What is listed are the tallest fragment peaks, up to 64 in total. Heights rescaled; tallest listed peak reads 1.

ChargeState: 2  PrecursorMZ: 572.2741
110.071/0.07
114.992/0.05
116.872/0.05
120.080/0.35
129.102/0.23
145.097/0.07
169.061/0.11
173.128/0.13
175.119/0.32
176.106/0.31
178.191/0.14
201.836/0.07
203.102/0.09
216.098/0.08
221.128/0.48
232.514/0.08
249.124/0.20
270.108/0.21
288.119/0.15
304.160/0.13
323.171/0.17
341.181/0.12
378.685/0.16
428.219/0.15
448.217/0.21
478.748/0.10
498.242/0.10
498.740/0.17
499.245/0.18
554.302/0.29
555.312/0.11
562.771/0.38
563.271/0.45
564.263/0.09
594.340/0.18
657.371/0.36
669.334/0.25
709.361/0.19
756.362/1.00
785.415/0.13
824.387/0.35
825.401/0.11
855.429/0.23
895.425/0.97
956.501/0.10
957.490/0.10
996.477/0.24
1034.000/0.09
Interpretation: FTADDQYKR
Estimated probability: 0.99
Elemental formula: C50H74N14O17 | Theoretical neutral mass: 1142.5356 Da | Precursor error: -1.7 ppm | Share of listed intensity explained: 45% | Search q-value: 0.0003 | Observed mass: 1142.534 Da
Labelled peaks:
  895.43 y7
  221.13 a2
  563.27 p-H2O++
  824.39 y6
  120.08 immonium F
  175.12 y1
  996.48 y8
  448.22 y7++
  270.11 internal TAD-H2O
  249.12 b2
  709.36 y5
  499.25 y8++ iso1
  594.34 y4
  498.74 y8++
  288.12 internal TAD

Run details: The sample analysed here came from Homo sapiens. The sample: material: retinal pigment epithelium, organelle-enriched fraction; clinical group: early AMD (Minnesota Grading System stage 2). The sample was digested using trypsin. Acquired on Orbitrap Fusion Lumos.